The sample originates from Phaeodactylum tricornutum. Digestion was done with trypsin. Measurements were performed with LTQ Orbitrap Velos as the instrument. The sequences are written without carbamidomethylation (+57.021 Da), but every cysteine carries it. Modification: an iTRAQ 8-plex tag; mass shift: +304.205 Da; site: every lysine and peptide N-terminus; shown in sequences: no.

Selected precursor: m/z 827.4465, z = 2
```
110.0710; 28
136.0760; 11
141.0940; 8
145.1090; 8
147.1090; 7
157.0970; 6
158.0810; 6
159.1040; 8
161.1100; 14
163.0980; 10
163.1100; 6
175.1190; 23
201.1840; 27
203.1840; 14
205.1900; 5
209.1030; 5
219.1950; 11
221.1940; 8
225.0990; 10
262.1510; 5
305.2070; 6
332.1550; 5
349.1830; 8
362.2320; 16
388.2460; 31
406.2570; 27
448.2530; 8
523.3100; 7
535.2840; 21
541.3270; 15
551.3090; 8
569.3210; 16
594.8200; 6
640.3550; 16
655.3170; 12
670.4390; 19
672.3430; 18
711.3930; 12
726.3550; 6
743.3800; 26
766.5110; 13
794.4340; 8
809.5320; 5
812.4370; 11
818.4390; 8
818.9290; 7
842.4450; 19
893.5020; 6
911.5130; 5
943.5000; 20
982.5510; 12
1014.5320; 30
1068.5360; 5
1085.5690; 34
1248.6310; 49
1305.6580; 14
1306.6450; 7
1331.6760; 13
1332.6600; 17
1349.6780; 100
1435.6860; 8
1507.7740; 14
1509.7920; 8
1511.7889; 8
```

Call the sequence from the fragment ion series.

In neutral form, the 2+ precursor at m/z 827.4465 has a mass of 1652.878 Da.

Take water plus a proton (19.018) as the start and read the y series from the C-terminus:
y1 175.1190: +156.1012 = R
y2 262.1510: +87.0320 = S
y3 349.1830: +87.0320 = S
y4 448.2530: +99.0700 = V
y5 535.2840: +87.0310 = S
y6 672.3430: +137.0590 = H
y7 743.3800: +71.0370 = A
y8 842.4450: +99.0650 = V
y9 943.5000: +101.0550 = T
y10 1014.5320: +71.0320 = A
y11 1085.5690: +71.0370 = A
y12 1248.6310: +163.0620 = Y
Last y -> MH+ (whole peptide): 405.25 = T with the terminal +304.21

b series, read from the N-terminus, beginning at a proton (1.007):
b1 406.2570: +405.2497 = T with the terminal +304.21
b2 569.3210: +163.0640 = Y
b3 640.3550: +71.0340 = A
b4 711.3930: +71.0380 = A
b5 812.4370: +101.0440 = T
b6 911.5130: +99.0760 = V
b7 982.5510: +71.0380 = A

Matched peptide: TYAATVAHSVSSR. Calculated mass: 1652.879 Da.

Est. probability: 99%
Ions assigned: 110.0710 -> Imm-H | 136.0760 -> Imm-Y | 175.1190 -> y1 | 209.1030 -> int AH | 225.0990 -> int HS | 262.1510 -> y2 | 332.1550 -> y3-NH3 | 349.1830 -> y3 | 406.2570 -> b1 | 448.2530 -> y4 | 535.2840 -> y5 | 541.3270 -> a2 | 551.3090 -> b2-H2O | 569.3210 -> b2 | 594.8200 -> b9-H2O^2 | 640.3550 -> b3 | 655.3170 -> y6-NH3 | 672.3430 -> y6 | 711.3930 -> b4 | 726.3550 -> y7-NH3 | 743.3800 -> y7 | 794.4340 -> b5-H2O | 812.4370 -> b5 | 818.4390 -> prec-H2O^2 | 818.9290 -> prec-NH3^2 | 842.4450 -> y8 | 893.5020 -> b6-H2O | 911.5130 -> b6 | 943.5000 -> y9 | 982.5510 -> b7 | 1014.5320 -> y10 | 1068.5360 -> y11-NH3 | 1085.5690 -> y11 | 1248.6310 -> y12